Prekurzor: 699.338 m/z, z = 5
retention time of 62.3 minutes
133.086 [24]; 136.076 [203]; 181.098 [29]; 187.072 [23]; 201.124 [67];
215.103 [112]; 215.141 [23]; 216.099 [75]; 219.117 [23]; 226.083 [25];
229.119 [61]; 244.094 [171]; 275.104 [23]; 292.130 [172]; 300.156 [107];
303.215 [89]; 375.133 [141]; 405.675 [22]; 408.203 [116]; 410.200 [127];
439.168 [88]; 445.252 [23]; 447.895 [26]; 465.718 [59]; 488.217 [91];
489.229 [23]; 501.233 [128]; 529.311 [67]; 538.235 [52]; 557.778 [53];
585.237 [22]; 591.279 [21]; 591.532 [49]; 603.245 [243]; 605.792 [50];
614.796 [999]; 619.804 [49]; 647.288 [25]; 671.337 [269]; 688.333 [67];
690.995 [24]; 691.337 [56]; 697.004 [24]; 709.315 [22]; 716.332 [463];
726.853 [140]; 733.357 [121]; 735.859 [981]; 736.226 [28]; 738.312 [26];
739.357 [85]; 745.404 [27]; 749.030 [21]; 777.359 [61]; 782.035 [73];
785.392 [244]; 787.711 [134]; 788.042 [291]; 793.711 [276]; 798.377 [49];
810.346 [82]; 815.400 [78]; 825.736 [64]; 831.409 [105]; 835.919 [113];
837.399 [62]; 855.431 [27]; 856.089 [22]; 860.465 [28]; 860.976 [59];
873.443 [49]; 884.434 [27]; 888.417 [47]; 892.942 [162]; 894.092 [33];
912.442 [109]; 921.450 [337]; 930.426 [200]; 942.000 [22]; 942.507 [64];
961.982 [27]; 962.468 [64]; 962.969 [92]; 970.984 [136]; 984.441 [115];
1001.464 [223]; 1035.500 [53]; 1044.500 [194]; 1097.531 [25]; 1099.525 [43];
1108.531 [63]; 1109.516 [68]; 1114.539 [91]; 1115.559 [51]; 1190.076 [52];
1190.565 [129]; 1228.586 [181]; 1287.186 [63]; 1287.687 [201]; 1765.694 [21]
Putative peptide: NEMLDIVDAIYQM[Oxidation]VGNTVELPEEENTPEKR
Est. probability: 0.99
Share of listed intensity explained: 75%; Bond coverage: 22 of 29; Protein match: Neuronal calcium sensor 1 (NCS1, P62166); Protein positions: 119-148; Protein's organism: Homo sapiens; Precursor neutral mass: 3491.654 Da; Order taken from the database: N1-E2, P21-E23, E24-T26, P27-E28, K29-R30
Fragment matches: y2 +KR (303.215); y4 +PE (529.311); y7 +ENT (873.443); y10 +PEE (1228.586); y10(2+) (614.796); y10(3+) (410.200); y11(2+) +L (671.337); y11(3+) (447.895); y12(2+) +E (735.859); y13(2+) +V (785.392); y14(2+) +T (835.919); y15(2+) +N (892.942); y16(2+) +G (921.450); y17(2+) +V (970.984); y18(2+) +M[Oxidation] (1044.500); y19(2+) +Q (1108.531); y19(3+) (739.357); y20(3+) +Y (793.711); y21(3+) +I (831.409); b2 +NE (244.094); b3 +M (375.133); b4 +L (488.217); b5 +D (603.245); b6 +I (716.332); b7 +V (815.400); b8 +D (930.426); b9 +A (1001.464); b10 +I (1114.539); y7-18 (855.431); y10-18(2+) (605.792); y12-18(2+) (726.853); y15-17(2+) (884.434); y16-18(2+) (912.442); y17-18(2+) (961.982); y17-17(2+) (962.468); y18-18(2+) (1035.500); y19-18(2+) (1099.525); b2-18 (226.083); b5-18 (585.237); b7-17 (798.377); b9-17 (984.441); b10-17 (1097.531); a2 (216.099); a6 (688.333); int(DA) (187.072); int(TV) (201.124); int(VD) (215.103); int(LD) (229.119); int(YQ) (292.130); int(DAI) (300.156); int(YQM[Oxidation]) (439.168); int(YQM[Oxidation]V) (538.235); imm(Y) (136.076); y17-17(2+) M+1 (962.969)

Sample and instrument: The sample originates from Homo sapiens. The proteins had been digested by trypsin. Acquired with HCD fragmentation.